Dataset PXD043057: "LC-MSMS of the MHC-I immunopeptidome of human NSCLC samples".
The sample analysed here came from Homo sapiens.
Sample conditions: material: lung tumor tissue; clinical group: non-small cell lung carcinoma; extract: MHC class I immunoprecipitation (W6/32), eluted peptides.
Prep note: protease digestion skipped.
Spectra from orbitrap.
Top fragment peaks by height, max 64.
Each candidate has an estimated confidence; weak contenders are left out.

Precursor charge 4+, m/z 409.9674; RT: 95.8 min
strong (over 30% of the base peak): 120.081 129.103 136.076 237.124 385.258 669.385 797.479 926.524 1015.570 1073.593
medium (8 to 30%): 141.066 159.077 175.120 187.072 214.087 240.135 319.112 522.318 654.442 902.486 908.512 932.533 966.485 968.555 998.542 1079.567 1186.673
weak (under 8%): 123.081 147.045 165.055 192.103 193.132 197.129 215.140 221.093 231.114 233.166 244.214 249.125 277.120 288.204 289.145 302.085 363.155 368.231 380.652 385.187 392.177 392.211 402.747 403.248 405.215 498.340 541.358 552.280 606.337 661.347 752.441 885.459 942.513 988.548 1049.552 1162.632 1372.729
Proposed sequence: TYGEIFEKFHPIR (firm)
Modifications: none; Molecular formula: C78H113N19O20; Error: -0.3 ppm; Intensity explained: 59%; Backbone bonds with an ion: 10 of 12; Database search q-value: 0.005; Order taken from the database: T1-Y2, G3-E4
Assigned peaks:
- 120.081: imm(F)
- 136.076: imm(Y)
- 1073.593: y8
- 669.385: y5
- 385.258: y3
- 237.124: a2
- 797.479: y6
- 926.524: y7
- 522.318: y4
- 175.120: y1
- 187.072: int GE
- 159.077: int GE-28
- 908.512: y7-18
- 1186.673: y9
- 288.204: y2
- 193.132: y3^2
- 221.093: int YG
- 249.125: int FE-28
- 368.231: y3-17
- 552.280: int FEKF
- 1372.729: y11
- 405.215: int FEK
- 277.120: int FE